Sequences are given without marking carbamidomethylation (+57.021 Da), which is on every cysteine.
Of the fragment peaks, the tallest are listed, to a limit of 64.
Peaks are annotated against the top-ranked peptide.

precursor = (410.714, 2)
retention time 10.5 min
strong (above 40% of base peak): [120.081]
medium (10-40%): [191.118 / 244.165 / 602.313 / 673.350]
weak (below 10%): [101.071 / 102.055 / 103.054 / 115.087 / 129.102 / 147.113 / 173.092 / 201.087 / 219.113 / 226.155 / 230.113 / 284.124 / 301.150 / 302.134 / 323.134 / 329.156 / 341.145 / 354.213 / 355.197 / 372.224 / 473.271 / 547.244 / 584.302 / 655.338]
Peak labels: immonium F (120.081); y2 (244.165); y6 (673.350); a2 (191.118); y5 (602.313); y4 (473.271); b2 (219.113); y5-18 (584.302); y2-18 (226.155); y1-18 (129.102); y3-17 (355.197); internal AE (201.087); internal TQ (230.113); y1 (147.113); immonium Q (101.071); y3-18 (354.213); y6-18 (655.338); internal AET (302.134); y3 (372.224); immonium E (102.055); internal AE-28 (173.092); internal AET-18 (284.124)
Peptide candidates:
* FAETQPK	99%
Elemental formula: C37H57N9O12 | Calculated mass: 819.4127 Da | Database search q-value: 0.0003 | From protein: Elongation factor 1-gamma (EEF1G, P26641) | Residues: 221-227 | Neutral mass: 819.413 Da

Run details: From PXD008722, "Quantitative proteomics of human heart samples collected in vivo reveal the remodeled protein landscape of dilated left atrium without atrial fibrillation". Sample organism: Homo sapiens. Digest: trypsin. Peptides were fragmented with HCD and the spectra were recorded on Q Exactive.